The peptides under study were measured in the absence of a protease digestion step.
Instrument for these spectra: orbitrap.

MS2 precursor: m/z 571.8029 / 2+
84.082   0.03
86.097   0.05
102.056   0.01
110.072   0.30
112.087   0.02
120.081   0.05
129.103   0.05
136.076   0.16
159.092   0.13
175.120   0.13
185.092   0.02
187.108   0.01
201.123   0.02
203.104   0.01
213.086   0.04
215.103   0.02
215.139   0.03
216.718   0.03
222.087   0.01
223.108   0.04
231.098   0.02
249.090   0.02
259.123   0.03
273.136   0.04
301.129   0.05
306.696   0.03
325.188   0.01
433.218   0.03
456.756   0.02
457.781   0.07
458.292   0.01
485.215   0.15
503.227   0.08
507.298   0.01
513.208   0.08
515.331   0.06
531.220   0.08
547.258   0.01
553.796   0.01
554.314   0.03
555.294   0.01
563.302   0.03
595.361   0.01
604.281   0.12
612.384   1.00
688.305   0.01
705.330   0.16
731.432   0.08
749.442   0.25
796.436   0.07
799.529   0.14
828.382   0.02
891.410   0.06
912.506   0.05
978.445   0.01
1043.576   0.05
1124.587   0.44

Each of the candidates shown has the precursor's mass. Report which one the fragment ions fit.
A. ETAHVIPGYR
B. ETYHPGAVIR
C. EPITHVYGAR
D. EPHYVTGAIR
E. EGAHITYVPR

B, sequence ETYHPGAVIR. b and y ions with a match: 4 for A, 9 for B, 1 for C, 1 for D and 1 for E.

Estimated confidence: confident, 99%
Annotated peaks: y6 = 612.384; imm. H = 110.072; y7 = 749.442; imm. Y = 136.076; y1 = 175.120; b4 = 531.220; a4 = 503.227; b4-H2O = 513.208; y5 = 515.331; imm. L/I = 86.097; YH internal = 301.129; y8 = 912.506; YH-CO internal = 273.136; b2-H2O = 213.086; y6 2+ = 306.696; y8 2+ = 456.756; b2 = 231.098; imm. R-NH3 = 112.087; a1 = 102.056; y6-NH3 = 595.361; PGAV internal = 325.188; a2 = 203.104